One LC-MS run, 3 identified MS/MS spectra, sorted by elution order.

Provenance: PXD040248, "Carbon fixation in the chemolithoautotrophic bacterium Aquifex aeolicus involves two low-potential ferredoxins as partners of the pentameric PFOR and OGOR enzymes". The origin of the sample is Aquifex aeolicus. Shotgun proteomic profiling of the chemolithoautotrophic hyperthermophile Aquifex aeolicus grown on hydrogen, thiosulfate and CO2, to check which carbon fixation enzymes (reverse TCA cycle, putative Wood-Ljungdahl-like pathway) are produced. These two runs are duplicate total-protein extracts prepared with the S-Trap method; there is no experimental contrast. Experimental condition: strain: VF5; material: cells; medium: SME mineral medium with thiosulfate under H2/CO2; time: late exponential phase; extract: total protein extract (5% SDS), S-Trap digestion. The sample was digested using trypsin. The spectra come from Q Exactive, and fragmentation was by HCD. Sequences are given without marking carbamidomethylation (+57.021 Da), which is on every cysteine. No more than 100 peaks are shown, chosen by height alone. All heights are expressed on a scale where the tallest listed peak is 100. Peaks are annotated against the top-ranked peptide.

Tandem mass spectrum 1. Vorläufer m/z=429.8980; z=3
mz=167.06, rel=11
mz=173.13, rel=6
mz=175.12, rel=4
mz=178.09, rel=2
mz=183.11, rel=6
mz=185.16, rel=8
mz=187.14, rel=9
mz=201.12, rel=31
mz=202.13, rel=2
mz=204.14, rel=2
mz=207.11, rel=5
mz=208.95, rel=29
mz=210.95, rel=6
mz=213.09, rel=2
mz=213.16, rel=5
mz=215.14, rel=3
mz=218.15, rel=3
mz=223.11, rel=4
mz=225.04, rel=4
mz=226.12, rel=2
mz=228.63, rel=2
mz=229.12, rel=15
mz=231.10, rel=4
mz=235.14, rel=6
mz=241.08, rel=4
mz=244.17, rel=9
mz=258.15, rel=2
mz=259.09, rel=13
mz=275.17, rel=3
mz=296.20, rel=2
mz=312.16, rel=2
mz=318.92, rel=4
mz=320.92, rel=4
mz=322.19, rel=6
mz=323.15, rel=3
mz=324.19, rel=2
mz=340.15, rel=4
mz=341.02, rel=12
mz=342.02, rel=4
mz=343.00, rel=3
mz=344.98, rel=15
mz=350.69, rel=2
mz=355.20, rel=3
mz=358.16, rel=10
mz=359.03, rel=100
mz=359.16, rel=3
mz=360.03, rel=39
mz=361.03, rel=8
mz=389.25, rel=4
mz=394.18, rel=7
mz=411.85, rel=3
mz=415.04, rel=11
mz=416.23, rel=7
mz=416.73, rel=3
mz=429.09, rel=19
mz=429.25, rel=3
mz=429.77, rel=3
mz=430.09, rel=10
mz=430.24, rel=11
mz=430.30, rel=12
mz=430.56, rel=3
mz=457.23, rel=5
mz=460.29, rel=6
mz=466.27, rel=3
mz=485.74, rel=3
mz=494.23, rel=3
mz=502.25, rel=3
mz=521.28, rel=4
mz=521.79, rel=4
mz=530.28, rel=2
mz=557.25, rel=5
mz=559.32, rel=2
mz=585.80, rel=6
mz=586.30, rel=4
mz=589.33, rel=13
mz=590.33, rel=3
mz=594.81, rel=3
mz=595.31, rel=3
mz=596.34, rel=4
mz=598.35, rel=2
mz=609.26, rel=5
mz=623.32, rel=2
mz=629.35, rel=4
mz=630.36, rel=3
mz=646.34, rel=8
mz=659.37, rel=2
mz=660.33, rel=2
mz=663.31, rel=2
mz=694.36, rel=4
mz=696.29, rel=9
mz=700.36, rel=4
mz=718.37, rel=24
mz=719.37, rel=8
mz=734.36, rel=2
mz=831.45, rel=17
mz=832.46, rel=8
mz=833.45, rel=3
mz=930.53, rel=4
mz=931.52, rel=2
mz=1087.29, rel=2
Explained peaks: 389.25 y3 +NKK, 460.29 y4 +A, 589.33 y5 +E, 718.37 y6 +E, 831.45 y7 +I, 416.23 y7++, 930.53 y8 +V, 530.28 y9++ +E, 594.81 y10++ +E, 229.12 b2 +VE, 358.16 b3 +E, 457.23 b4 +V, 700.36 y6-H2O, 350.69 y6-H2O++, 521.28 y9-H2O++, 585.80 y10-H2O++, 340.15 b3-H2O, 201.12 a2, 202.13 a2 M+1, 359.16 b3 M+1, 416.73 y7++ M+1, 521.79 y9-H2O++ M+1, 586.30 y10-H2O++ M+1, 590.33 y5 M+1, 595.31 y10++ M+1, 719.37 y6 M+1, 832.46 y7 M+1
What it could be: {"VEEVIEEANKK": "very high, 99%"}
Formula: C55H94N14O21

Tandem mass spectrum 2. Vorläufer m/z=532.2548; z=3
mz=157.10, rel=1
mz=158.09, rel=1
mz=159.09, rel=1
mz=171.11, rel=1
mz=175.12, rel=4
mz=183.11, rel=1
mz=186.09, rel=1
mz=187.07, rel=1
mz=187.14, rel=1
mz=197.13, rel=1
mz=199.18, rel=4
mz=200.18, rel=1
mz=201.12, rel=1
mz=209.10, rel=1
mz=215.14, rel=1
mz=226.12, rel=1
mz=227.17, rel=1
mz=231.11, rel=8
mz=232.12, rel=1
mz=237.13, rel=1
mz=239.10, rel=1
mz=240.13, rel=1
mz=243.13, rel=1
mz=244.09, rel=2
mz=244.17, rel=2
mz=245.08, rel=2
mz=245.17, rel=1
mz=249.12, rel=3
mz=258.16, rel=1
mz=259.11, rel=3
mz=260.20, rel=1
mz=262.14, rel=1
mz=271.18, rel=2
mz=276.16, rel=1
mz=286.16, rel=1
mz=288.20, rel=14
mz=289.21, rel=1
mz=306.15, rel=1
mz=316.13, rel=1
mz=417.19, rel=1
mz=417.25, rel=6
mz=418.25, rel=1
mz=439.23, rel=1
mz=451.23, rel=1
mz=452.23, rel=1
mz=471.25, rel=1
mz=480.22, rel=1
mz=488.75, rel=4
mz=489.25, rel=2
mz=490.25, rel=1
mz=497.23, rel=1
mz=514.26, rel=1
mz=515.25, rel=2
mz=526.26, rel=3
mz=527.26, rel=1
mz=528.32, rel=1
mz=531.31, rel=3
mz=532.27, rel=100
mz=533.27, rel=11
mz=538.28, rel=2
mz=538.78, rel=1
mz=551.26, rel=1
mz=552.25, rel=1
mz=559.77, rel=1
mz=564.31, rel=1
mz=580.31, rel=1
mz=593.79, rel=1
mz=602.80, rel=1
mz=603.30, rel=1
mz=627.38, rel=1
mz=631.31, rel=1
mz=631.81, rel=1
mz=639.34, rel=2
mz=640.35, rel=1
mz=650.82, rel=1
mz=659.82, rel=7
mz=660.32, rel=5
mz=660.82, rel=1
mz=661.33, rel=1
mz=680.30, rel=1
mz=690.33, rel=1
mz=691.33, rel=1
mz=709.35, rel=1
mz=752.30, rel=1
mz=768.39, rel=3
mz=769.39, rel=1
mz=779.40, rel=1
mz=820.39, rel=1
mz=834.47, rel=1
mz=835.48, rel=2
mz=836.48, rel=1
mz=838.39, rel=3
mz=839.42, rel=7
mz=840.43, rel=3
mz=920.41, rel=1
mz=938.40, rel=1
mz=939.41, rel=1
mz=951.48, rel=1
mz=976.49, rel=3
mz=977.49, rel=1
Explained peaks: 175.12 y1 +R, 276.16 y2 +T, 439.23 y3 +Y, 526.26 y4 +S, 639.34 y5 +I, 768.39 y6 +E, 839.42 y7 +A, 976.49 y8 +H, 488.75 y8++, 538.28 y9++ +V, 602.80 y10++ +E, 631.31 y11++ +G, 659.82 y12++ +G, 158.09 y1-NH3, 258.16 y2-H2O, 593.79 y10-H2O++, 650.82 y12-H2O++, 259.11 b2-H2O, 316.13 b3-H2O, 938.40 b9-H2O, 249.12 a2, 306.15 a3, 244.09 int. GGE, 451.23 int. HAEI, 489.25 y8++ M+1, 527.26 y4 M+1, 538.78 y9++ M+1, 603.30 y10++ M+1, 631.81 y11++ M+1, 640.35 y5 M+1, 660.32 y12++ M+1, 660.82 y12++ M+2, 661.33 y12++ M+3, 769.39 y6 M+1, 840.43 y7 M+1, 939.41 b9-H2O M+1, 977.49 y8 M+1
What it could be: {"EFGGEVHAEISYTR": "very high, 99%"}
Formula: C70H103N19O24

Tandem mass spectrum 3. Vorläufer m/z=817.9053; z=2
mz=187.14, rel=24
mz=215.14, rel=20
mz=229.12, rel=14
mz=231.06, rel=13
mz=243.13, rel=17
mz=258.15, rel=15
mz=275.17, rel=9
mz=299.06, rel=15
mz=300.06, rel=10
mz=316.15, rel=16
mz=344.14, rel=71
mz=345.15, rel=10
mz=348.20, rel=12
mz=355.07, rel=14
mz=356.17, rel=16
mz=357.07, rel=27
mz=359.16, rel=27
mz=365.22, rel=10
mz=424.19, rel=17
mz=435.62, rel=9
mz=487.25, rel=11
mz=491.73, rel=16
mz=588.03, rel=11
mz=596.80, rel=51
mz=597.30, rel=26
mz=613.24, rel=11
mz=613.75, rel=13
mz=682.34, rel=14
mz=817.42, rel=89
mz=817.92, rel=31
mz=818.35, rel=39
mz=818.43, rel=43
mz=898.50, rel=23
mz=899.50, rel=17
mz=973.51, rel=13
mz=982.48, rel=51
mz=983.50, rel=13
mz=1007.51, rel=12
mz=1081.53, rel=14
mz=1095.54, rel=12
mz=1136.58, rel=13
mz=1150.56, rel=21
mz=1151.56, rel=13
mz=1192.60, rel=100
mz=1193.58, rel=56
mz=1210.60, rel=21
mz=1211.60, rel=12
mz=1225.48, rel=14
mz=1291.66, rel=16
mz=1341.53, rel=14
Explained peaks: 365.22 y3 +FAK, 682.34 y6 +SET, 491.73 y8++ +HY, 1095.54 y9 +I, 1192.60 y10 +P, 596.80 y10++, 1291.66 y11 +V, 231.06 b2 +DD, 344.14 b3 +I, 316.15 a3, 229.12 int. DI, 348.20 int. PIH, 345.15 b3 M+1, 597.30 y10++ M+1
What it could be: {"DDIVPIHYSETFAK": "very high, 99%"}
Formula: C75H111N17O24